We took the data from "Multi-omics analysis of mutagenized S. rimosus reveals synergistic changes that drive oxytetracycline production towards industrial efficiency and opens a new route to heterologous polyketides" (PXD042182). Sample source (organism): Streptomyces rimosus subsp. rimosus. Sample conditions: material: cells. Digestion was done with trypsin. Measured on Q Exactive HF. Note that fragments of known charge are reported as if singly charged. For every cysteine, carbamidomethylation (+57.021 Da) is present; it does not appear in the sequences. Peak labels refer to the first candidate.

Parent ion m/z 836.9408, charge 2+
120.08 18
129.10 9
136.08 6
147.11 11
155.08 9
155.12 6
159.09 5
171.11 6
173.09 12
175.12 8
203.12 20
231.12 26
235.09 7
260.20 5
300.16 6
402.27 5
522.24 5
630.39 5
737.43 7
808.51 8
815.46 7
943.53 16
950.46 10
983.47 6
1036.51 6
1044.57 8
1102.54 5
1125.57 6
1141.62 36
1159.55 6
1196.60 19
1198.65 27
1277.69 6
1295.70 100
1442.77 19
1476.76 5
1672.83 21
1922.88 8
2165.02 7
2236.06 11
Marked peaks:
ion	m/z
imm(F)	120.08
y1-H2O	129.10
y1	147.11
int. PG	155.08
int. AV	171.11
a2	203.12
b2	231.12
y2	260.20
int. AVE	300.16
y4	402.27
y6	630.39
y8	815.46
y10	943.53
y11	1044.57
y12	1141.62
y13	1198.65
y14-H2O	1277.69
y14	1295.70
y15	1442.77
Candidate peptides: {"VMFPGPTGANAVEAALK": "99%"}
Calculated mass: 1671.8654 Da
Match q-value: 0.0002
Source protein: Diaminobutyrate--2-oxoglutarate transaminase (ectB, A0ABY3ZE75)
Order taken from the database: V1-M2, G8-A9, N10-A11, V12-E13